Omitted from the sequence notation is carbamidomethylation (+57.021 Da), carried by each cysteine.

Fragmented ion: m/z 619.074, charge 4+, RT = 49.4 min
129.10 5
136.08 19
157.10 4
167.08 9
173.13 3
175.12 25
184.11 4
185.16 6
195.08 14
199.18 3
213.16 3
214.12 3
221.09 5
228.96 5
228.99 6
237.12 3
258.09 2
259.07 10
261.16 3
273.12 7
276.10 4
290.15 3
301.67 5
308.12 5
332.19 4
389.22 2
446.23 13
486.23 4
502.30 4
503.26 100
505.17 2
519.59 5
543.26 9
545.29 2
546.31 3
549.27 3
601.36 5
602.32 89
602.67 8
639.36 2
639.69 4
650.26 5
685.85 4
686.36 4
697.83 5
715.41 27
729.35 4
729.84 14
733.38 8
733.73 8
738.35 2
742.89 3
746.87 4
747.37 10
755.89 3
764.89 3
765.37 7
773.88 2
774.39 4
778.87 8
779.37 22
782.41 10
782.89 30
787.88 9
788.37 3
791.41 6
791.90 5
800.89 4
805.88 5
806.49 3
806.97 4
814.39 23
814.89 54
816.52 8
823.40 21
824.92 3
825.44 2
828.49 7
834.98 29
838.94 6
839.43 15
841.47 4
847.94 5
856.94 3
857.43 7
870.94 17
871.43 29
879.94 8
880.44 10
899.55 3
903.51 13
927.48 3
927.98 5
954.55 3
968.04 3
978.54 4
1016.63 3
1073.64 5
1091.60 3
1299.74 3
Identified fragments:
m/z 129.10: int(GV-CO)
m/z 136.08: Imm-Y
m/z 157.10: int(GV)
m/z 175.12: y1
m/z 185.16: int(IV-CO)
m/z 213.16: int(IV)
m/z 214.12: int(GGV)
m/z 258.09: b2-H2O
m/z 259.07: b2-NH3
m/z 273.12: y2-NH3
m/z 276.10: b2
m/z 290.15: y2
m/z 301.67: y6^2
m/z 389.22: y3
m/z 446.23: y4
m/z 486.23: y5-NH3
m/z 503.26: y5
m/z 549.27: b15^3
m/z 602.32: y6
m/z 602.67: y18^3
m/z 650.26: b5-H2O
m/z 715.41: y7
m/z 729.35: b13-H2O^2
m/z 729.84: b13-NH3^2
m/z 738.35: b13^2
m/z 778.87: b14-H2O^2
m/z 779.37: b14-NH3^2
m/z 782.41: y22^3
m/z 787.88: b14^2
m/z 806.49: y16^2
m/z 814.39: b15-H2O^2
m/z 814.89: b15-NH3^2
m/z 823.40: b15^2
m/z 828.49: y8
m/z 834.98: y17^2
m/z 870.94: b16-H2O^2
m/z 871.43: b16-NH3^2
m/z 879.94: b16^2
m/z 880.44: b16^2+i
m/z 899.55: y9
m/z 903.51: y18^2
m/z 927.48: b17-H2O^2
m/z 927.98: b17-NH3^2
m/z 1299.74: y13
Top hit: QM[+15.9949]YTQHGGVRPFGVALIVGGVDR (confidence 99%)
PTMs: oxidation on M2
Elemental formula: C109H173N33O31S
Intensity explained: 69%
Bonds covered: 16 of 22
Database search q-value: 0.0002
Measured neutral mass: 2472.267 Da
Residues whose order the peaks leave open: Y3-Q5, G8-R10, P11-G13

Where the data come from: Sample details: organism: Metallosphaera javensis and Candidatus Micrarchaeota ARM-1; material: whole cells; treatment: co-culture with symbiont ARM-1. The digest was prepared with trypsin. MS2 spectra: HCD, acquired on Orbitrap Exploris 480.